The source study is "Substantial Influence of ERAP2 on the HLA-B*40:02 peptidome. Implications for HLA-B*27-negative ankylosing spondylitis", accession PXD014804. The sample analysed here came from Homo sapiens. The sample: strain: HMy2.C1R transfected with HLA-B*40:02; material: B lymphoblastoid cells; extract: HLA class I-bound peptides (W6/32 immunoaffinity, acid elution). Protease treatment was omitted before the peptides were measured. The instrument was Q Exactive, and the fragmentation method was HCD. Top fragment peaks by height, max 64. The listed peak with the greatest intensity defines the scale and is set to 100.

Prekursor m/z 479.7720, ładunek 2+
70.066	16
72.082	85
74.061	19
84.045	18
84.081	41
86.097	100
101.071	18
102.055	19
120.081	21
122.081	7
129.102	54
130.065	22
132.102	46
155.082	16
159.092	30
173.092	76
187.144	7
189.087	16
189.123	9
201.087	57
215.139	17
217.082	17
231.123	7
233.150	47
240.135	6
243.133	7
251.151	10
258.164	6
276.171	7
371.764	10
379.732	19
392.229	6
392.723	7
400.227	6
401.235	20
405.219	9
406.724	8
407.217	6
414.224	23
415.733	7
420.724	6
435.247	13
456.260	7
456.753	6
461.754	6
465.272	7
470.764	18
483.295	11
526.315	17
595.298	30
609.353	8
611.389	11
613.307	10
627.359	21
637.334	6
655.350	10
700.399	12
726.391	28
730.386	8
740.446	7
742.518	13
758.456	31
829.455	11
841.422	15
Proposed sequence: AEFKHLTL (prob. 0.99)
PTMs: none
Calculated monoisotopic mass: 957.5284 Da
Error: +1.1 ppm
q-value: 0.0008
From protein: Signal transducer and activator of transcription 3 (STAT3, P40763)
Residues: 406-413
Organism: Homo sapiens
Labelled peaks:
* 132.102 = y1
* 233.150 = y2
* 483.295 = y4
* 611.389 = y5
* 758.456 = y6
* 379.732 = y6++
* 201.087 = b2
* 613.307 = b5
* 726.391 = b6
* 414.224 = b7++
* 215.139 = y2-H2O
* 740.446 = y6-H2O
* 435.247 = y7-H2O++
* 595.298 = b5-H2O
* 405.219 = b7-H2O++
* 173.092 = a2
* 470.764 = precursor-H2O++
* 251.151 = internal HL
* 276.171 = internal FK
* 526.315 = internal FKHL
* 74.061 = imm(T)
* 84.045 = imm(E-H2O)
* 84.081 = imm(K-NH3)
* 86.097 = imm(L/I)
* 102.055 = imm(E)
* 120.081 = imm(F)